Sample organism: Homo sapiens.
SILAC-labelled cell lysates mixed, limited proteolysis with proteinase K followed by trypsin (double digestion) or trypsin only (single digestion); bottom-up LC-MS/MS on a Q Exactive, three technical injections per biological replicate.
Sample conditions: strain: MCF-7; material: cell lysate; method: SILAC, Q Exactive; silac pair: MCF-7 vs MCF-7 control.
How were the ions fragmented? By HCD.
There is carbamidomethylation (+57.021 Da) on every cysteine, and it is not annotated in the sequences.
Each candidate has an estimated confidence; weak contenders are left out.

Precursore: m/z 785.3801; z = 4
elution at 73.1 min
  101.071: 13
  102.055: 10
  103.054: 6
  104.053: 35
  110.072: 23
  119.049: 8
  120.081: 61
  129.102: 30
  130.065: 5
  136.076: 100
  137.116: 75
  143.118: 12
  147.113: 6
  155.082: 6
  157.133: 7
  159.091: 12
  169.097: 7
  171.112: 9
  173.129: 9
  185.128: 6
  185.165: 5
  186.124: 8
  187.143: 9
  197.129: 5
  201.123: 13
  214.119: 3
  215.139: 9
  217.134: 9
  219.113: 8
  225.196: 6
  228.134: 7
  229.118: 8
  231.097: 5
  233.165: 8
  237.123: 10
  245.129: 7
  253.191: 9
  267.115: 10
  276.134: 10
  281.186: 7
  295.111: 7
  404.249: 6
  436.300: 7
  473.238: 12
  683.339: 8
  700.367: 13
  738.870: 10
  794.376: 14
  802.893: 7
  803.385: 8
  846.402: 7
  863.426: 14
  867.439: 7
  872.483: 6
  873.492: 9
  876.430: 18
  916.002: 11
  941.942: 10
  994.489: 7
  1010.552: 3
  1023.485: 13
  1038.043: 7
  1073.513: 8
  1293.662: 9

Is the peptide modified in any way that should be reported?
Nope.

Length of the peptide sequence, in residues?
26 amino acid residues.

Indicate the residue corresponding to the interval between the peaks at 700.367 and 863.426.
For a gap of 163.059, the match is tyrosine (Y), with residue mass 163.063.

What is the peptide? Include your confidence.
PFIDLNYMVYMFQYDSTHGKFHGTVK
ID confidence: 99%
Alternative assignments: none found

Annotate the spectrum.
ion	m/z
imm. Y	136.076
imm. F	120.081
imm. M	104.053
y(1)-H2O	129.102
imm. H	110.072
y(15) 2+	876.430
y(14)-NH3 2+	794.376
b(7)	863.426
y(17) 2+	1023.485
b(6)	700.367
int(TV)	201.123
imm. Q	101.071
b(4)	473.238
int(FQ)	276.134
int(YM-CO)	267.115
y(13) 2+	738.870
y(16) 2+	941.942
y(8)	873.492
int(TV-CO)	173.129
a(2)	217.134
int(ID)	229.118
int(GK)	186.124
b(6)-NH3	683.339
int(YM)	295.111
b(2)	245.129
int(LN)	228.134
b(7)-NH3	846.402
y(14) 2+	802.893
y(4)	404.249
y(1)	147.113
y(9)	1010.552

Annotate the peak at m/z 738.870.
That peak, m/z 738.870, is y(13) 2+: the last 13 residues (YDSTHGKFHGTVK), charge 2+.

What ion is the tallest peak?
The ion at m/z 136.076 is imm. Y, corresponding to the immonium ion of tyrosine.

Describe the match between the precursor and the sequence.
m/z calculated: 785.3768. Resulting error: +4.3 ppm.

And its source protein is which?
Glyceraldehyde-3-phosphate dehydrogenase (GAPDH, P04406), residues 36 to 61.